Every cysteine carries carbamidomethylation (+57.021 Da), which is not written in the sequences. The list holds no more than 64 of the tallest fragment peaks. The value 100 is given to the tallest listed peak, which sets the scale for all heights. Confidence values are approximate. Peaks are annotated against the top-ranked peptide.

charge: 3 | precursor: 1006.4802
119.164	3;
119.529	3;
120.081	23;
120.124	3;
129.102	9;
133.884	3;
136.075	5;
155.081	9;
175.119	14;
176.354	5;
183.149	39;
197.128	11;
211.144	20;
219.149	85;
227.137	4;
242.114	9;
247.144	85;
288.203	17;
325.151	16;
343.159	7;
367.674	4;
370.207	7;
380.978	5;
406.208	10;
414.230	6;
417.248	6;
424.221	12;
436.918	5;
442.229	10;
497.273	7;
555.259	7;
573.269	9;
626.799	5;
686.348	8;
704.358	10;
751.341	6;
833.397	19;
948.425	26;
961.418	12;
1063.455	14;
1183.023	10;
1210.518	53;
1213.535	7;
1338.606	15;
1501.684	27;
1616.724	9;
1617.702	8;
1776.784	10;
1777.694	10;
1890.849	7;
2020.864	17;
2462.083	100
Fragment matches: 175.12 (y1 +R), 288.20 (y2 +I), 417.25 (y3 +E), 704.36 (y6 +SAE), 833.40 (y7 +E), 948.43 (y8 +D), 1063.46 (y9 +D), 1210.52 (y10 +F), 1338.61 (y11 +K), 1501.68 (y12 +Y), 751.34 (y12++), 1616.72 (y13 +D), 2020.86 (y16 +MLC), 1183.02 (y20++), 2462.08 (y21 +P), 247.14 (b2 +VF), 686.35 (y6-H2O), 219.15 (a2), 155.08 (internal PG), 183.15 (internal PL-CO), 197.13 (internal VP), 211.14 (internal PL), 242.11 (internal PGS), 343.16 (internal PGST), 442.23 (internal PGSTV), 573.27 (internal PGSTVM), 120.08 (immonium F), 136.08 (immonium Y)
Possible identities:
1. VFVPLPGSTVMLCDYKFDDESAEEIR, probability 99%
PTMs: only the fixed ones; Molecular formula: C134H205N31O44S2; Monoisotopic mass: 3016.4198 Da; Bond coverage: 15 of 25; Neutral mass: 3016.419 Da; Residues the ladder does not order: V1-F2, V3-L5, G7-V10, M11-C13, S21-E23

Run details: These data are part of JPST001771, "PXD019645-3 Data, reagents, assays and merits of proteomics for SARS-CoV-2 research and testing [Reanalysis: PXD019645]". The sample: material: cells. The protease here was trypsin. Spectra from Orbitrap Fusion Lumos.